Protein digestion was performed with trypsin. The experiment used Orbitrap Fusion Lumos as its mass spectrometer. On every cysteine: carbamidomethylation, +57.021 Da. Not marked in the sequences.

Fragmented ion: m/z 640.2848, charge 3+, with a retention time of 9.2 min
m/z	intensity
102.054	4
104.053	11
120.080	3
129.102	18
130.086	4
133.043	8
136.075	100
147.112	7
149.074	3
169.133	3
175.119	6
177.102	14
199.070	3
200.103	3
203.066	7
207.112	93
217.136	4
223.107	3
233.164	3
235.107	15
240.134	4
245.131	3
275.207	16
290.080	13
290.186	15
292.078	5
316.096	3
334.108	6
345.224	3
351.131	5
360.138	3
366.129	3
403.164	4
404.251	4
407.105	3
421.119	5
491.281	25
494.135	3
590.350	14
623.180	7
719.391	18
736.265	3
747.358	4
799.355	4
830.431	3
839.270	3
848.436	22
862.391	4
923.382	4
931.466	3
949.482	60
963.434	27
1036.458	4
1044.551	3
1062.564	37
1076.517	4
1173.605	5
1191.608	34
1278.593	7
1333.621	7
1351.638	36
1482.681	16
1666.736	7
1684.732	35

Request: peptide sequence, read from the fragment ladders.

The precursor is at m/z 640.2848, its charge is 3+, and its neutral mass is 1917.833 Da.

y ladder as read from the C-terminus, with water plus a proton (19.018) as the base:
y1 147.112: +128.094 = K
y2 275.207: +128.095 = K
y3 404.251: +129.044 = E
y4 491.281: +87.030 = S
y5 590.350: +99.069 = V
y6 719.391: +129.041 = E
y7 848.436: +129.045 = E
y8 949.482: +101.046 = T
y9 1062.564: +113.082 = L/I
y10 1191.608: +129.044 = E
y11 1351.638: +160.030 = C(+57.02)
y12 1482.681: +131.043 = M
y14 1684.732: +202.051 = a gap, perhaps D + S
What is left from the last y ion to MH+: 234.11 = a gap, perhaps A + Y, or F + S, or H + P

Combined: <gap 234.11><gap 202.051>MCELTEEVSEKK. These steps give only the mass of each gap. L stands for leucine or isoleucine, which have the same mass.

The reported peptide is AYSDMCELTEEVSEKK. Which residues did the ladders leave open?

Gap 234.11 -> AY (234.100)
Gap 202.051 -> SD (202.059)
The peptide's calculated mass is 1917.834 Da.

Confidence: 99%
Ions assigned:
* 102.054 = imm(E)
* 104.053 = imm(M)
* 129.102 = y1-H2O
* 130.086 = y1-NH3
* 133.043 = imm(C(cam))
* 136.075 = imm(Y)
* 147.112 = y1
* 203.066 = internal SD
* 207.112 = a2
* 235.107 = b2
* 275.207 = y2
* 290.080 = internal CE
* 292.078 = internal MC
* 316.096 = internal SDM-H2O
* 334.108 = internal SDM
* 360.138 = internal TEE
* 366.129 = internal YSD
* 403.164 = internal CEL
* 404.251 = y3
* 407.105 = internal DMC
* 421.119 = internal MCE
* 491.281 = y4
* 494.135 = internal SDMC
* 590.350 = y5
* 719.391 = y6
* 799.355 = y13++
* 830.431 = y7-H2O
* 839.270 = b7-H2O
* 848.436 = y7
* 931.466 = y8-H2O
* 949.482 = y8
* 1044.551 = y9-H2O
* 1062.564 = y9
* 1173.605 = y10-H2O
* 1191.608 = y10
* 1333.621 = y11-H2O
* 1351.638 = y11
* 1482.681 = y12
* 1666.736 = y14-H2O
* 1684.732 = y14